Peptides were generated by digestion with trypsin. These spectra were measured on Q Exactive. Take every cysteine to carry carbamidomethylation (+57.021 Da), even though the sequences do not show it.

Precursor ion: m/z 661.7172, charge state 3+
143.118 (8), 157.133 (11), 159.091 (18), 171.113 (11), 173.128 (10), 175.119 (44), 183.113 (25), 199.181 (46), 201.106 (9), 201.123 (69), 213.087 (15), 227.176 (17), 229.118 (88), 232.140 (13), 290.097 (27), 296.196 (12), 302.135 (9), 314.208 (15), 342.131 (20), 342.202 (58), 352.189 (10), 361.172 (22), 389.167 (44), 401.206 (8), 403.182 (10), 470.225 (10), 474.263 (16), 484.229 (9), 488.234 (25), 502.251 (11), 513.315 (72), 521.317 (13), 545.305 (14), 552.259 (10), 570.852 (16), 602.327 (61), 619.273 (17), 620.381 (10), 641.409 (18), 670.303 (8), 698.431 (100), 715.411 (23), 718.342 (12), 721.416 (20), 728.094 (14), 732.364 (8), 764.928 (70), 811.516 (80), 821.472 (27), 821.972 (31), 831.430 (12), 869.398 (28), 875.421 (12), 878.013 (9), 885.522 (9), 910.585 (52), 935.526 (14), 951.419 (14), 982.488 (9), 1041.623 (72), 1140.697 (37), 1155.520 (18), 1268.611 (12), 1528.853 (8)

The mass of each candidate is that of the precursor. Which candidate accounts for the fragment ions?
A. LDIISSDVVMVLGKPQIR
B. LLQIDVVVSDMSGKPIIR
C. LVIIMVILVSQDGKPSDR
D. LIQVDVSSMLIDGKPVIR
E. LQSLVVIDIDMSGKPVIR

A fits best.

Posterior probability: 99%
Explained peaks:
143.118 internal LG-CO
171.113 internal LG
175.119 y1
199.181 internal II-CO
201.123 a2
227.176 internal II
229.118 b2
290.097 internal SSD
302.135 internal SDV
314.208 a3
342.202 b3
389.167 internal SSDV
401.206 internal SDVV
403.182 internal ISSD
513.315 y4
521.317 y9++
570.852 y10++
620.381 y11++
641.409 y5
698.431 y6
721.416 y13++
764.928 y14++
811.516 y7
821.472 y15++
821.972 y15++ M+1
878.013 y16++
910.585 y8
935.526 y17++
1041.623 y9
1140.697 y10
1528.853 y14